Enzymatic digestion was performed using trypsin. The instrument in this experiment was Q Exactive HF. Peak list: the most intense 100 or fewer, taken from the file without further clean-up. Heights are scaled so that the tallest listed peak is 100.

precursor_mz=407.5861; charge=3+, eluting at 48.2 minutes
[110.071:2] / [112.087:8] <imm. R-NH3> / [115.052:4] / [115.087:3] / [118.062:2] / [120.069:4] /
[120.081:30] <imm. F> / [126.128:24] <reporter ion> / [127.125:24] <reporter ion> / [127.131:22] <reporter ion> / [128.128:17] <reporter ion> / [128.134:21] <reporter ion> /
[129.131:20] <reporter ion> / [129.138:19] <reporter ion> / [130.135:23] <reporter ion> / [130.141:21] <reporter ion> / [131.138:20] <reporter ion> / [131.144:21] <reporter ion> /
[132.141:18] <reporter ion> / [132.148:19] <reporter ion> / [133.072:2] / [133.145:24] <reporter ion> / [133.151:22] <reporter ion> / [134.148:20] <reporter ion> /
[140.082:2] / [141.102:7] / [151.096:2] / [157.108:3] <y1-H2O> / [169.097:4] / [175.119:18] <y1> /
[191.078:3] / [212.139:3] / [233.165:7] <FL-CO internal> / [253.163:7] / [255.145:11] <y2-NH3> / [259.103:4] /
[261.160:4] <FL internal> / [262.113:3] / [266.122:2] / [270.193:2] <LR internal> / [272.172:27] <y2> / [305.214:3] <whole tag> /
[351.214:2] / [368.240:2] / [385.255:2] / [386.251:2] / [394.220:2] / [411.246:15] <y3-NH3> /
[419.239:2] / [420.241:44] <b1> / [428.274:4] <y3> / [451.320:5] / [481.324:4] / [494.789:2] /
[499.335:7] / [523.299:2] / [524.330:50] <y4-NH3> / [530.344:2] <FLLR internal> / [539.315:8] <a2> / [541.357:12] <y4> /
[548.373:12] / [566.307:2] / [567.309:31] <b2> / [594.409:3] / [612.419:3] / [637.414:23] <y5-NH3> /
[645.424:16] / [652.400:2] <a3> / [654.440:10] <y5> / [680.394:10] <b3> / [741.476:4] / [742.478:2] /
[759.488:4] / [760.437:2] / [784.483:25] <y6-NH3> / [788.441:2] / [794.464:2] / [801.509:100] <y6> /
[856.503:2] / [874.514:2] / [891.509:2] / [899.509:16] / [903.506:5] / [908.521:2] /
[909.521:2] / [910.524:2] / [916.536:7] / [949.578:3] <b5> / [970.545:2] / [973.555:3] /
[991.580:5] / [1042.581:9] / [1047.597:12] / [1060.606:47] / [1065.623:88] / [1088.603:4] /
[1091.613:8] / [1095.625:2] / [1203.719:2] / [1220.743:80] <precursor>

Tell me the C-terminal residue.
The residue is arginine (R).

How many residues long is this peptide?
Residues: 7.

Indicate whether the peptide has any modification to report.
Yes. Mods: a TMTpro tag on the N-terminus.

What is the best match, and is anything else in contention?
1. (+304.21)-DFLLRPR | 0.99

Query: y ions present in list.
y1, y2, y3, y4, y5 and y6.

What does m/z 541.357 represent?
The signal at m/z 541.357 is annotated y4: the last 4 residues (LRPR), charge 1+.

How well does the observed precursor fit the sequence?
The theoretical value, m/z 407.5860, yields a relative error of +0.2 ppm.

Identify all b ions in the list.
b1, b2, b3 and b5.